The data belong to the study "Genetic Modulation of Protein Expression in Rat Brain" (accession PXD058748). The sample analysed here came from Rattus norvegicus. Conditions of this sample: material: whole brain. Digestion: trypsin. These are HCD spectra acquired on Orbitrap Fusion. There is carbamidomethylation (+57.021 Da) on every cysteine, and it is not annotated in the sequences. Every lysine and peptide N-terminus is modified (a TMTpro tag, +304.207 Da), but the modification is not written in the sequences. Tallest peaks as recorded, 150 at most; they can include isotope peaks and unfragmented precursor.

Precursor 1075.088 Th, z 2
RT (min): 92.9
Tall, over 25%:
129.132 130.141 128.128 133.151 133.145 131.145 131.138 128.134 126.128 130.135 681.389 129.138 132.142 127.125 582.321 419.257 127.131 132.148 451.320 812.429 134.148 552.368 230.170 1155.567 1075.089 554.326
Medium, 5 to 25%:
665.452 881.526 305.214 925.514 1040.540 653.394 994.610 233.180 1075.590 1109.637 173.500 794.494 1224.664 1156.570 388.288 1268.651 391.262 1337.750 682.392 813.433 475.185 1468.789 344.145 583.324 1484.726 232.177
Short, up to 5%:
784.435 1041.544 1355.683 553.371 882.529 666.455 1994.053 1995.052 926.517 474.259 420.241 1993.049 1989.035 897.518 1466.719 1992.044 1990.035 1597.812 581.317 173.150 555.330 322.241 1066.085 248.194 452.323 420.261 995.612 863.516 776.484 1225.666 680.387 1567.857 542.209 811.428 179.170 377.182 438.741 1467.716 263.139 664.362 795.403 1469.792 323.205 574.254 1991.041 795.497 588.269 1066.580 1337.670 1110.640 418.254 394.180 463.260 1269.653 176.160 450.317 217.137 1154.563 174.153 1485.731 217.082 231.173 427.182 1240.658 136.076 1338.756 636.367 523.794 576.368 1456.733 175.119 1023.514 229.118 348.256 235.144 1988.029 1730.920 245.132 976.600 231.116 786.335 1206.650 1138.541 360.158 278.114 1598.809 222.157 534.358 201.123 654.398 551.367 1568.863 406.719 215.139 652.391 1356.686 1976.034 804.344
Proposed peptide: NYVMIDDISELTK (confidence 99%)
Matched intensity: 92%
Cleavages seen: 12 of 12
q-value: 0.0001
Protein's organism: Rattus norvegicus
Assigned peaks: 126.128 tag reporter, 127.125 tag reporter, 127.131 tag reporter, 128.128 tag reporter, 128.134 tag reporter, 129.132 tag reporter, 129.138 tag reporter, 130.135 tag reporter, 130.141 tag reporter, 131.138 tag reporter, 131.145 tag reporter, 132.142 tag reporter, 132.148 tag reporter, 133.145 tag reporter, 133.151 tag reporter, 134.148 tag reporter, 136.076 Imm-Y, 201.123 IS internal, 215.139 LT internal, 217.082 SE internal, 217.137 MI-28 internal, 229.118 ID internal, 231.116 VM internal, 235.144 YV-28 internal, 245.132 MI internal, 263.139 YV internal, 305.214 intact tag, 344.145 IDD internal, 360.158 MID internal, 391.262 a(1), 394.180 YVM internal, 419.257 b(1), 420.261 b(1) 13C, 451.320 y(1), 452.323 y(1) 13C, 475.185 MIDD internal, 534.358 y(2)-18, 552.368 y(2), 553.371 y(2) 13C, 554.326 a(2), 555.330 a(2) 13C, 582.321 b(2), 583.324 b(2) 13C, 653.394 a(3), 654.398 a(3) 13C, 664.362 b(3)-17, 665.452 y(3), 666.455 y(3) 13C, 681.389 b(3), 682.392 b(3) 13C, 776.484 y(4)-18, 784.435 y(11)^2, 794.494 y(4), 795.403 b(4)-17, 795.497 y(4) 13C, 812.429 b(4), 813.433 b(4) 13C, 863.516 y(5)-18, 881.526 y(5), 882.529 y(5) 13C, 897.518 a(5), 925.514 b(5), 926.517 b(5) 13C, 976.600 y(6)-18, 994.610 y(6), 995.612 y(6) 13C, 1023.514 b(6)-17, 1040.540 b(6), 1041.544 b(6) 13C, 1066.085 precursor-18^2, 1066.580 precursor-18^2 13C, 1075.089 precursor^2, 1075.590 precursor^2 13C, 1109.637 y(7), 1110.640 y(7) 13C, 1138.541 b(7)-17, 1155.567 b(7), 1156.570 b(7) 13C, 1206.650 y(8)-18, 1224.664 y(8), 1225.666 y(8) 13C, 1240.658 a(8), 1268.651 b(8), 1269.653 b(8) 13C, 1337.670 b(9)-18, 1337.750 y(9), 1338.756 y(9) 13C, 1355.683 b(9), 1356.686 b(9) 13C, 1456.733 a(10), 1466.719 b(10)-18, 1467.716 b(10)-18 13C, 1468.789 y(10), 1469.792 y(10) 13C, 1484.726 b(10), 1485.731 b(10) 13C, 1567.857 y(11), 1568.863 y(11) 13C, 1597.812 b(11), 1598.809 b(11) 13C, 1730.920 y(12)